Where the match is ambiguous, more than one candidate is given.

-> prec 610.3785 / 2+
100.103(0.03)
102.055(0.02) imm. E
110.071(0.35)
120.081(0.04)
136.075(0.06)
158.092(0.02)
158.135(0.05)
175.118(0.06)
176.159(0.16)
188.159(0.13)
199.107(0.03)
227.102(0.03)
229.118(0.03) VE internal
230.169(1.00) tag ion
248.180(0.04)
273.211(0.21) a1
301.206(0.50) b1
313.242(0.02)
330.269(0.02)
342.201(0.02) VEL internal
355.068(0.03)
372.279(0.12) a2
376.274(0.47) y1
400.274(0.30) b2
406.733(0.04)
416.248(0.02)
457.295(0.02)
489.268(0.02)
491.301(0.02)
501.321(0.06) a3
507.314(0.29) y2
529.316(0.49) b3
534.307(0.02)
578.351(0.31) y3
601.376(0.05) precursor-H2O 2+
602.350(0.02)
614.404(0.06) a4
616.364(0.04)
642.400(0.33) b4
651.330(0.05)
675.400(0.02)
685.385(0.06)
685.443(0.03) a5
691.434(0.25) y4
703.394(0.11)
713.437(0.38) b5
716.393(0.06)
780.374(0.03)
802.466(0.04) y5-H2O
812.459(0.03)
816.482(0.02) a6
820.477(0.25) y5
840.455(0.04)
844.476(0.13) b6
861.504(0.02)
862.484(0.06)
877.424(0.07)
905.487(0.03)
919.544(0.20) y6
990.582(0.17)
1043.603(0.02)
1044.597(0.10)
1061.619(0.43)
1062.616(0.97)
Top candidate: [+229.1629]-AVELAMK[+229.1629]
Estimated confidence: very strong, 99%
Modified residues: a TMT 6/10/11-plex tag on the N-terminus and a TMT 6/10/11-plex tag on K7
Elemental formula: C49[13C]8H100N10[15N]2O14S
Calculated monoisotopic mass: 1218.7412 Da
Share of listed intensity explained: 61%
Bond coverage: 6 of 6
Protein: Intraflagellar transport protein 172 homolog (NEMVEDRAFT_v1g169781, A7SES7)
Protein positions: 1318-1324
Species: Nematostella vectensis
Observed mass: 1218.742 Da
Order not shown by the fragments: none

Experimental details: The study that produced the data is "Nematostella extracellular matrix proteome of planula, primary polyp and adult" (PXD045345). Taxon: Nematostella vectensis. Conditions of this sample: material: decellularized mesoglea (extracellular matrix). Digestion of the proteins employed trypsin. MS/MS acquired on Q Exactive.